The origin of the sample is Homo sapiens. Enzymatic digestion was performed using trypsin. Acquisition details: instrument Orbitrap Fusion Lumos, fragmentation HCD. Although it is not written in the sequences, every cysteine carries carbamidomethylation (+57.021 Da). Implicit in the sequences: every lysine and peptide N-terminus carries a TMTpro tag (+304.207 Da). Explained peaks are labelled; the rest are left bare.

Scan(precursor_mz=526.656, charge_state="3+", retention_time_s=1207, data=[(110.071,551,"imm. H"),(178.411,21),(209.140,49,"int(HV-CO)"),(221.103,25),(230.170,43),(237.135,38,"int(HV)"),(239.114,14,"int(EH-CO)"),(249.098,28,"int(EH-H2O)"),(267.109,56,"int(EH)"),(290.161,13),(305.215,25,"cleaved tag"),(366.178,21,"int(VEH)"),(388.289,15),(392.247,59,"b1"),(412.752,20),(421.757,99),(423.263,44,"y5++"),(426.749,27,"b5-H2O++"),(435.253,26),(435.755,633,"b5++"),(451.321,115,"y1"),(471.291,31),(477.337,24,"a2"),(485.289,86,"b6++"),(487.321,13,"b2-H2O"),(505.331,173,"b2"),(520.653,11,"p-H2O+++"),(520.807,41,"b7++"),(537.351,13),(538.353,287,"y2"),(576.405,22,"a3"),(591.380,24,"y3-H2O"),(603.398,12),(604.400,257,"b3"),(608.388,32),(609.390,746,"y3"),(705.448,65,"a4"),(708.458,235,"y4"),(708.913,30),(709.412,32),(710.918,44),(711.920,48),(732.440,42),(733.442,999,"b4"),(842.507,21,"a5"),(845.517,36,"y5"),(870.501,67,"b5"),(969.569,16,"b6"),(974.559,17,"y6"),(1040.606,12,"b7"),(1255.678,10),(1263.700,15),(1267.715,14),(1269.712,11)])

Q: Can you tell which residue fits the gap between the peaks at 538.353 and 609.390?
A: Between the peaks lies a gap of 71.037, matching alanine (A), for which the residue mass is 71.037.

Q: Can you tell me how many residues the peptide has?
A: Number of residues: 9.

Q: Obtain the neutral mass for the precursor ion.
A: M = (m/z − 1.00728) × 3 = 1576.946 Da.

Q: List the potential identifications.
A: SIVEHVASK 0.99

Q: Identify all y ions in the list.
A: y1, y2, y3, y4, y5 and y6.